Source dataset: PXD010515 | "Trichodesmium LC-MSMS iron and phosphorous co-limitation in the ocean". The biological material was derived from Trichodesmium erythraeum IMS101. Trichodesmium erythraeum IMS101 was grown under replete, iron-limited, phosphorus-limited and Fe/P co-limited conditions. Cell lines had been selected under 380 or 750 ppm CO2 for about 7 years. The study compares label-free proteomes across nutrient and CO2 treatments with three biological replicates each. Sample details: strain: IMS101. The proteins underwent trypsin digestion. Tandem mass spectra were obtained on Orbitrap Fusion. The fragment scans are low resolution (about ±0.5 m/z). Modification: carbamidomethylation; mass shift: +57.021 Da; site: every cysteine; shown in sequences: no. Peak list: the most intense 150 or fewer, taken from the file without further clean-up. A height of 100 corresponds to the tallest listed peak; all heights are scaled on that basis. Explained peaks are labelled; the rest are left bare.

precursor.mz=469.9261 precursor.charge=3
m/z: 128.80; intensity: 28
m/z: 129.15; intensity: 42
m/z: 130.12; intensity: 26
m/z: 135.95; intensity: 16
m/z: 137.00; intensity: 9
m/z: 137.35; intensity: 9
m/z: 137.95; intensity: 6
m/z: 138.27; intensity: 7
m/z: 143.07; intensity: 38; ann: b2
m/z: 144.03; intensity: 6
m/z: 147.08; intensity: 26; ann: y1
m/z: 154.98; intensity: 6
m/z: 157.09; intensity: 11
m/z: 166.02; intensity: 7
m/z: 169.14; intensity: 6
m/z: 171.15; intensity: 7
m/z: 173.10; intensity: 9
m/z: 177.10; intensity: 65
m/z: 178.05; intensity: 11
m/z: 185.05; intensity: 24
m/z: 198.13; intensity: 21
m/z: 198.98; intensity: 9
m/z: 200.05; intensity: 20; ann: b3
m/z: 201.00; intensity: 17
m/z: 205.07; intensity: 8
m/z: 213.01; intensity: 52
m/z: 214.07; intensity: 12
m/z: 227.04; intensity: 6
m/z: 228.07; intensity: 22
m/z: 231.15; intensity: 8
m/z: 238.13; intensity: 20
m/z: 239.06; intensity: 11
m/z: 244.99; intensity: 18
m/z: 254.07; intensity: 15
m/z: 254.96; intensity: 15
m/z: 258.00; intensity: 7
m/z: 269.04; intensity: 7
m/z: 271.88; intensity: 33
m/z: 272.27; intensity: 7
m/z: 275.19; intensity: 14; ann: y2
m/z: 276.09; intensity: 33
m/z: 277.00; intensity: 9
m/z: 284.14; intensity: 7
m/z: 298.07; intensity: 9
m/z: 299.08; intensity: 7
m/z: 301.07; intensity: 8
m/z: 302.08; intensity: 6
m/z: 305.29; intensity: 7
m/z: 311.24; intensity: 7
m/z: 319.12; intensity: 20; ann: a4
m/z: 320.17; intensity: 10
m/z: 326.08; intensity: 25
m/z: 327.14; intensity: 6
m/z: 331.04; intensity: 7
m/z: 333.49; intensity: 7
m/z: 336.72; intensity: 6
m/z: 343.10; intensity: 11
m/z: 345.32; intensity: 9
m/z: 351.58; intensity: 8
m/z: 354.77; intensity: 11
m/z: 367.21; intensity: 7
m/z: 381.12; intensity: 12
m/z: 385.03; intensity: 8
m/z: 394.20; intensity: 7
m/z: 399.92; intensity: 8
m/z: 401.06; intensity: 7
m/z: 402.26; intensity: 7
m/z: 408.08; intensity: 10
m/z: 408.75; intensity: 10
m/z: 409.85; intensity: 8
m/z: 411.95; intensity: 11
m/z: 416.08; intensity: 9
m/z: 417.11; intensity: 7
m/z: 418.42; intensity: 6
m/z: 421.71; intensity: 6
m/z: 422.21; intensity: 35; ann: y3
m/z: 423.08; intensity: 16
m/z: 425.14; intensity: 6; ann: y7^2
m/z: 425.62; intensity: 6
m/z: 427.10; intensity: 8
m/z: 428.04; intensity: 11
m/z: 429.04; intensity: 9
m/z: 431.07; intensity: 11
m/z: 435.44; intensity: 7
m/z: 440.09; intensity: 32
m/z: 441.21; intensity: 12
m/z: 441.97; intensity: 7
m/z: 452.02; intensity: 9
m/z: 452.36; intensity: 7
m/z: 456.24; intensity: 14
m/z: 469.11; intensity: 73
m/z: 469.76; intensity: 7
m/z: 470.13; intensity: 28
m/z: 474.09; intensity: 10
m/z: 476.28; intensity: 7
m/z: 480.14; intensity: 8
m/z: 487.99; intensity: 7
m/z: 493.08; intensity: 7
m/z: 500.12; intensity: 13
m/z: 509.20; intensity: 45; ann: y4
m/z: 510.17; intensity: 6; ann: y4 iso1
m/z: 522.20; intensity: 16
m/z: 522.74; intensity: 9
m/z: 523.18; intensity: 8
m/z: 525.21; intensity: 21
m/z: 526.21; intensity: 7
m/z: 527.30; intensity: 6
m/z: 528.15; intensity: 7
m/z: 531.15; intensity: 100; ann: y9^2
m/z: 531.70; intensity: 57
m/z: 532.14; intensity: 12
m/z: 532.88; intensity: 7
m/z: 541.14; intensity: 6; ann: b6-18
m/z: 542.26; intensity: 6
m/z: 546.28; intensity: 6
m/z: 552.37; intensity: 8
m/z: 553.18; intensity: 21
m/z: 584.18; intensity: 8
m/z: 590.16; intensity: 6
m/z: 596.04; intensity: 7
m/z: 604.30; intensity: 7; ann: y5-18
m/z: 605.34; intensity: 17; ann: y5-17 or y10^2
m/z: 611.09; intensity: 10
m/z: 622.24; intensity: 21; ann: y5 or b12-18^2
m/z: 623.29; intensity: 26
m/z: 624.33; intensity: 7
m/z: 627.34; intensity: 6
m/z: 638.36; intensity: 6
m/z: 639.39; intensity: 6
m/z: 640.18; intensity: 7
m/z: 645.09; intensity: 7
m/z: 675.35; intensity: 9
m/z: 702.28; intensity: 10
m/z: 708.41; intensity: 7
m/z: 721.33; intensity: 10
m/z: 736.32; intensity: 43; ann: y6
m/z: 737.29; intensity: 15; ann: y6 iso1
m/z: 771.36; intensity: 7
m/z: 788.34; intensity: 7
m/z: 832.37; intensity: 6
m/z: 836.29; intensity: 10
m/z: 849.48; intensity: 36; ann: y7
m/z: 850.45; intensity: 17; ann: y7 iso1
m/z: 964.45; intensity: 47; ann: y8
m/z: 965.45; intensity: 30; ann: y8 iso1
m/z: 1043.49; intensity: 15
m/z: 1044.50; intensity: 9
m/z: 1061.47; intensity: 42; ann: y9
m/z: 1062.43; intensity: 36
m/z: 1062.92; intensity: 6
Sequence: AAGFPDLNLSFKK
Match confidence: 99%
Molecular formula: C66H102N16O18
Precursor mass error: +0.5 ppm
Matched intensity: 27%
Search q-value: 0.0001
Source protein: Methyltransferase type 11 (Tery_4388, Q10WJ7)
Observed mass: 1406.756 Da
Residues the ladder does not order: N8-L9